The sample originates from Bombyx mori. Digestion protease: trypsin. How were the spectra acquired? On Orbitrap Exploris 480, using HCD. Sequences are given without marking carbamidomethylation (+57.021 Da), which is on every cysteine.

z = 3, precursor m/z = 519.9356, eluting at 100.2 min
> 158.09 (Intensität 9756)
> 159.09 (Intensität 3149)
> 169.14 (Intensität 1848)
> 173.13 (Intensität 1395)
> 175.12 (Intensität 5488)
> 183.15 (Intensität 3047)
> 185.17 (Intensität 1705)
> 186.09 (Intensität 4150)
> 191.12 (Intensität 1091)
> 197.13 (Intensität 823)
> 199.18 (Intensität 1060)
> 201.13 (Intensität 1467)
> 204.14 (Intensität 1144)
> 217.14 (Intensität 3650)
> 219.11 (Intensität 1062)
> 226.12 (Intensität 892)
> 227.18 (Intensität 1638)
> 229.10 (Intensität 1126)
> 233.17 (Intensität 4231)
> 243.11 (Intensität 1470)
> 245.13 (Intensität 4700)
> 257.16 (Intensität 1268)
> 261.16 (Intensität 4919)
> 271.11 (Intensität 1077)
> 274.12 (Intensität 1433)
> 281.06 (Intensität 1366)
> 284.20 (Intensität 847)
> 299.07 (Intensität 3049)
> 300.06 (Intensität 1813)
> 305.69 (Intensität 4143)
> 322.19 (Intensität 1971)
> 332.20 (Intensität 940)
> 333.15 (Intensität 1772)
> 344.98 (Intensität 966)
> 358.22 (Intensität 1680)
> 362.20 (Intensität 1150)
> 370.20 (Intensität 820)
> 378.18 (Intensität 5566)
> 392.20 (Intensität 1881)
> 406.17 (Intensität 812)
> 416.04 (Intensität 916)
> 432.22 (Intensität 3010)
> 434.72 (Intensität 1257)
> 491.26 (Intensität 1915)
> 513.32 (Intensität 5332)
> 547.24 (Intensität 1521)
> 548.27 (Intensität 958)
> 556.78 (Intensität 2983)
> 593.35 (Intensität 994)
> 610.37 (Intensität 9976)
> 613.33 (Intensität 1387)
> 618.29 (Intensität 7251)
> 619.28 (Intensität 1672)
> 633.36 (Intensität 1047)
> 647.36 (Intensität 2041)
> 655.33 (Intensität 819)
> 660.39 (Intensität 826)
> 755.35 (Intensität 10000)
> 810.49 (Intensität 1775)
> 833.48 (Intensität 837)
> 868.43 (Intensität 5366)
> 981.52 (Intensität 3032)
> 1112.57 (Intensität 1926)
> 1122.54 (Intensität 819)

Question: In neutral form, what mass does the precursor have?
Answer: It comes to 1556.785 Da, via (m/z − 1.00728) × 3.

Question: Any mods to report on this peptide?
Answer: No, nothing to report.

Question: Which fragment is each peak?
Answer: y1 +R (175.12); y3 +QE (432.22); y5 +AD (618.29); y6 +H (755.35); y6(2+) (378.18); y7 +L (868.43); y7(2+) (434.72); y8 +L (981.52); y8(2+) (491.26); y9 +M (1112.57); y9(2+) (556.78); y10(2+) +L (613.33); b2 +NA (186.09); b3 +F (333.15); y9-17(2+) (548.27); a2 (158.09); internal-AF-28 (191.12); internal-LL-28 (199.18); internal-LM-28 (217.14); internal-AF (219.11); internal-LL (227.18); internal-FL-28 (233.17); internal-LM (245.13); internal-FL (261.16); internal-LHA (322.19); internal-AFL (332.20); internal-LML (358.22)

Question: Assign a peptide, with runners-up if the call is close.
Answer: NAFLMLLHADQER
P(correct): 0.99

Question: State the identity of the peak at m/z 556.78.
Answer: m/z: 556.78 | Ion: y9(2+) | Description: the last 9 residues (MLLHADQER), charge 2+

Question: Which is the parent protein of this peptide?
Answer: Coatomer subunit beta (100379188, A0A8R2M0I2), residues 192 to 204 (shared; other genes: 1).

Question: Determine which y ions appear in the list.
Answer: y1, y3, y5, y6, y7, y8, y9 and y10.

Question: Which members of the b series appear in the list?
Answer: b2 and b3.